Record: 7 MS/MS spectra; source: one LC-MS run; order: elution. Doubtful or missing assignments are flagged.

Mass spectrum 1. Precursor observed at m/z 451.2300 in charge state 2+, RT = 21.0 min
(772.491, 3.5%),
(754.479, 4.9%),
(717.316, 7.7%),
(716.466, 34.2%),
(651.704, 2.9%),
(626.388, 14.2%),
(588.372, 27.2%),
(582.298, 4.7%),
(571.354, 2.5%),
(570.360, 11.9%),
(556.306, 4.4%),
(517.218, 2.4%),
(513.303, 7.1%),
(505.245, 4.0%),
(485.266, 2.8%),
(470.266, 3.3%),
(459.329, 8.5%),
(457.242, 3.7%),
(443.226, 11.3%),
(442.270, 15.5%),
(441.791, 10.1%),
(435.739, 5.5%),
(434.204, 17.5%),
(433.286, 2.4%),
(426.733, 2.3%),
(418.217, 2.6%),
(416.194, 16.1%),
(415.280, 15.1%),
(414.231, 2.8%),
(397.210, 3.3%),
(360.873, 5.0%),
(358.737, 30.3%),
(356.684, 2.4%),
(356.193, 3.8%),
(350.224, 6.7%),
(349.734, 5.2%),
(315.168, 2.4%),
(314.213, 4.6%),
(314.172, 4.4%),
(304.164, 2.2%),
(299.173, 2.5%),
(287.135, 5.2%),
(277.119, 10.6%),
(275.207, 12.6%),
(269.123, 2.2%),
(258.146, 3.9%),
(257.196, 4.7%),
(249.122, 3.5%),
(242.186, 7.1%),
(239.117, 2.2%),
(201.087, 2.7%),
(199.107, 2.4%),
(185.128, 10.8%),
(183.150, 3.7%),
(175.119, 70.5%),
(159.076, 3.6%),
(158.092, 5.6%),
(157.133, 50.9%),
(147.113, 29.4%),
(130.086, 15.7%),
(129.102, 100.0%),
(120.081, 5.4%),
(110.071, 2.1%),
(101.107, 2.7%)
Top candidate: none found
Some peaks fit a peptide that may have been co-isolated: ALKEAIKK/2 at m/z 450.80, with 147.113 (y1), 185.128 (b2), 275.207 (y2), 459.329 (y4), 513.303 (b5), 588.372 (y5), 626.388 (b6), 716.466 (y6), 754.479 (b7)

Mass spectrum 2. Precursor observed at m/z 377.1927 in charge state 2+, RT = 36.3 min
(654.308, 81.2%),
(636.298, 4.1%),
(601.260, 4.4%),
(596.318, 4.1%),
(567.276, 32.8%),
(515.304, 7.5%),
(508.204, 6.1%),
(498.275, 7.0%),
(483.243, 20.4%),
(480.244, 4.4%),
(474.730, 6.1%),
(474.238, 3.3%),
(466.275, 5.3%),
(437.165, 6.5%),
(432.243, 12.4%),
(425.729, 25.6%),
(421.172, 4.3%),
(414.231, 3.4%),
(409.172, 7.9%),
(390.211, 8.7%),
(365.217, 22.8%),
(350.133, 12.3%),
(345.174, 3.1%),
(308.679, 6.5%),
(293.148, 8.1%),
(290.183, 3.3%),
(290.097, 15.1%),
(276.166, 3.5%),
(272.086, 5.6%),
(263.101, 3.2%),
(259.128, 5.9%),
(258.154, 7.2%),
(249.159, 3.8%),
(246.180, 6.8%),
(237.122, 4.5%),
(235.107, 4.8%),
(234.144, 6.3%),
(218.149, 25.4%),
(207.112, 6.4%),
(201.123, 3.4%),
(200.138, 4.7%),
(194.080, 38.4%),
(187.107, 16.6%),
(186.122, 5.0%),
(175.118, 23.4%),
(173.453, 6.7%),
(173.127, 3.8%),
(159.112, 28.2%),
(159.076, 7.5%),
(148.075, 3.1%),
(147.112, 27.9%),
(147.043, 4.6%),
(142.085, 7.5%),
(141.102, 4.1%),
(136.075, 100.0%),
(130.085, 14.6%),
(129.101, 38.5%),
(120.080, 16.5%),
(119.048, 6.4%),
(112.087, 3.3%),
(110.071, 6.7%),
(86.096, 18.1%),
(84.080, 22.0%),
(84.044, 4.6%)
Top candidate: VSSDFAK, secure, 98%
Matched peaks: 147.112 (y1), 218.149 (y2), 365.217 (y3), 480.244 (y4), 567.276 (y5), 654.308 (y6), 187.107 (b2), 129.101 (y1-H2O), 130.085 (y1-NH3), 200.138 (y2-H2O), 201.123 (y2-NH3), 636.298 (y6-H2O), 159.112 (a2), 272.086 (internal SSD-H2O), 290.097 (internal SSD), 350.133 (internal SDF), 421.172 (internal SDFA), 437.165 (internal SSDF), 84.080 (imm. K-NH3), 120.080 (imm. F)

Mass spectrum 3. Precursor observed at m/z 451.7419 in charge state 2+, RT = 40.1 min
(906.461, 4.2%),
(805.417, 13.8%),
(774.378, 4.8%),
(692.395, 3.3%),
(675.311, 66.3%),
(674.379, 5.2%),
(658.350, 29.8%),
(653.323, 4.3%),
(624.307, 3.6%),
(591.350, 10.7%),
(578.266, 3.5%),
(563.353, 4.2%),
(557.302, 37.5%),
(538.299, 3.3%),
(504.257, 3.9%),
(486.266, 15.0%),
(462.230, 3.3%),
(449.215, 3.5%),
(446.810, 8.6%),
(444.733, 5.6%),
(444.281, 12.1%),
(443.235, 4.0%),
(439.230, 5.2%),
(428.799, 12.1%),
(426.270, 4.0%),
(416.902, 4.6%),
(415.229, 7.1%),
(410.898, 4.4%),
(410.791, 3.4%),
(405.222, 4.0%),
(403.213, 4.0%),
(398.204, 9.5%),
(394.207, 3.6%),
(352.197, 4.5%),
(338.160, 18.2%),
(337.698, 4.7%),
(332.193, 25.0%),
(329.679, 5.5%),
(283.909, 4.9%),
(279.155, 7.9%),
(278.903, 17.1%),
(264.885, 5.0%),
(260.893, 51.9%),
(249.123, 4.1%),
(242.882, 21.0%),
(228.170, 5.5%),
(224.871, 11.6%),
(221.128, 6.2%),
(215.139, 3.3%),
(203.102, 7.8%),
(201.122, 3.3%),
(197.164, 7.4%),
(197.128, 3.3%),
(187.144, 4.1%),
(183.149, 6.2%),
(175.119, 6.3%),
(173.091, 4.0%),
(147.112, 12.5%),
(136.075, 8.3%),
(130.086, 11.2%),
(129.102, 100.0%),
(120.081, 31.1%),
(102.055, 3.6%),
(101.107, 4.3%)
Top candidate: KVPEC[+58.0055]IR, probable, 85%; or something else, outside chance, 15%
Taxon: Enterocloster citroniae
Matched peaks: 175.119 (y1), 449.215 (y3), 578.266 (y4), 675.311 (y5), 338.160 (y5(2+)), 774.378 (y6), 228.170 (b2), 101.107 (a1), 102.055 (imm. E)

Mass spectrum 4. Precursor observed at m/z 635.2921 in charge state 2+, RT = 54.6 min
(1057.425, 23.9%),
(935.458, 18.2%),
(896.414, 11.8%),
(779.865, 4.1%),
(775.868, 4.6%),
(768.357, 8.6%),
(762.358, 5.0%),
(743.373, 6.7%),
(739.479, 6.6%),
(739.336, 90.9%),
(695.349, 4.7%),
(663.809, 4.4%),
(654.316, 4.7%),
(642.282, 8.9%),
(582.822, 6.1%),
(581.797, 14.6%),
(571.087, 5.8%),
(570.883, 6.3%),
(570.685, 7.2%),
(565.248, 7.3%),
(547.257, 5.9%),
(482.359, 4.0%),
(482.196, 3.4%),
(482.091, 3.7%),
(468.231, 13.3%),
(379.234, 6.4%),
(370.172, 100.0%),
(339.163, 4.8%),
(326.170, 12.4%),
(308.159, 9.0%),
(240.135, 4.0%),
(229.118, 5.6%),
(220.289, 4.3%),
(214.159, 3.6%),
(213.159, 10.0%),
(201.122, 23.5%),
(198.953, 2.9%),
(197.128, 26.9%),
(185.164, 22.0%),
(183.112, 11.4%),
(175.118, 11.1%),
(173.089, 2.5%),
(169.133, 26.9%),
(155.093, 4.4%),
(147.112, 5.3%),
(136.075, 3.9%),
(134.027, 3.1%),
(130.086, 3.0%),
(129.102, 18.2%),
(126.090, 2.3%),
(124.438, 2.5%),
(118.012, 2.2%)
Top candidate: VLC[+58.0055]GANSYEQK, favoured, 80%; or something else, outside chance, 20%
Matched peaks: 147.112 (y1), 654.316 (y5), 768.357 (y6), 896.414 (y8), 1057.425 (y9), 213.159 (b2), 129.102 (y1-H2O), 130.086 (y1-NH3), 185.164 (a2), 136.075 (imm. Y)

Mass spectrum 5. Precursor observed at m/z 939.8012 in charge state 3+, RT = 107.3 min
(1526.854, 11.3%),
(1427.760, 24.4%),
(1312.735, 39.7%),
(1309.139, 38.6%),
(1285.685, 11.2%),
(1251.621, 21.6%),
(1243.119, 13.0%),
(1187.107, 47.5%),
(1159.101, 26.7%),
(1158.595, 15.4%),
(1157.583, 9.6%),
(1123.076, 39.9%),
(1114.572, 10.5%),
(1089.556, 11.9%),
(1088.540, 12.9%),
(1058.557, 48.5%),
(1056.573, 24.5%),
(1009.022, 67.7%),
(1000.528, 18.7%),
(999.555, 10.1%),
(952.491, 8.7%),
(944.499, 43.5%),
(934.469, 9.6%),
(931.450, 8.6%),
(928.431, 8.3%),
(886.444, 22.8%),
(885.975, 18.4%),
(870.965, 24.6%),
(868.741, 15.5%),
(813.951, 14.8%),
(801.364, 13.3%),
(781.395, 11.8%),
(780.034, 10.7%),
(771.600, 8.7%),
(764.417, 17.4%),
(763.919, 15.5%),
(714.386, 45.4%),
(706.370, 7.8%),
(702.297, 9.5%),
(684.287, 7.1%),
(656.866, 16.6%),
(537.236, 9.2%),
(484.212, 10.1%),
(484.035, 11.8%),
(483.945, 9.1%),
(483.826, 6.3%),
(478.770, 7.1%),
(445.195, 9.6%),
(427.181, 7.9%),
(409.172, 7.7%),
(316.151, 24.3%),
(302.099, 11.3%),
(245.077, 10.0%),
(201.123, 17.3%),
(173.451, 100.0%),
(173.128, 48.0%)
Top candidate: unidentified

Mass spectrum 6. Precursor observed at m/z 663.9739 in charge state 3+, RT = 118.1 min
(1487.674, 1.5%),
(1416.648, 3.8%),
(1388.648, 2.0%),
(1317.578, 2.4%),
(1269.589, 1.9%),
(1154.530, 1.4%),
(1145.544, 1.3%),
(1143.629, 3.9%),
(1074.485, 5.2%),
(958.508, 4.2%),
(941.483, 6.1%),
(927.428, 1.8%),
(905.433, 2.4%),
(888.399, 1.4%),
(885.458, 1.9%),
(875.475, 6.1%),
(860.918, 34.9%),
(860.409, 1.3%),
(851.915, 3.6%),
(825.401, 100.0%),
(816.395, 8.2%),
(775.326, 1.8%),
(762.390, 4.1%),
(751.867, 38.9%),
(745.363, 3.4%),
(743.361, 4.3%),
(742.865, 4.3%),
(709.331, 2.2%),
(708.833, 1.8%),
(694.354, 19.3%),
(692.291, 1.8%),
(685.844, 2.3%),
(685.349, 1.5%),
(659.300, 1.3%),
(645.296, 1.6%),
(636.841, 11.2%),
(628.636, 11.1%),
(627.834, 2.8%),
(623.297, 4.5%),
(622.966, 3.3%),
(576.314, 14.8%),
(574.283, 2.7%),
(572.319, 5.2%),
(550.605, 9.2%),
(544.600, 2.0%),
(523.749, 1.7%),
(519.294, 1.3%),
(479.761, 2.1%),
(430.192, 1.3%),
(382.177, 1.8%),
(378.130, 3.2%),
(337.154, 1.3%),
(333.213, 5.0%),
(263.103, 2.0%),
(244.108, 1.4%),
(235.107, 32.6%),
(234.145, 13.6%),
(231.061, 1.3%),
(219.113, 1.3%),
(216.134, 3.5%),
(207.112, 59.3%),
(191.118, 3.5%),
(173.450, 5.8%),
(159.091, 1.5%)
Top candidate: unidentified

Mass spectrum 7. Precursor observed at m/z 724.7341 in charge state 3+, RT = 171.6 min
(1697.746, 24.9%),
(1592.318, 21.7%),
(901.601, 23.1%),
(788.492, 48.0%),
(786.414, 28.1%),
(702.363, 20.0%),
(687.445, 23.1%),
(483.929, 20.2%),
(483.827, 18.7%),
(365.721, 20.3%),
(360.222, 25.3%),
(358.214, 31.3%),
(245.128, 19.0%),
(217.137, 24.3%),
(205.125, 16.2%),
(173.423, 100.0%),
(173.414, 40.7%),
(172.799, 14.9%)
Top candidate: LMIIAEDVEGEALTTLIVNK, probable, 90%
Taxon: [Clostridium] asparagiforme
Matched peaks: 360.222 (y3), 687.445 (y6), 788.492 (y7), 245.128 (b2), 358.214 (b3), 786.414 (b7), 217.137 (a2)

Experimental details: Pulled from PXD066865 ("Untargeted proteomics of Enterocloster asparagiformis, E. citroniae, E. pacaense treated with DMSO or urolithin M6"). Study of urolithin metabolism by gut Enterocloster species. Cultures of E. asparagiformis, E. citroniae and E. pacaense were treated with urolithin M6 or DMSO vehicle, and untargeted proteomics was used to find proteins induced by the urolithin, leading to a 10-hydroxy urolithin dehydroxylase operon (uxd). Conditions of this sample: material: cell lysate; treatment: vehicle (DMSO); time: 4 h. Protease: trypsin. The experiment used Orbitrap Fusion as its mass spectrometer.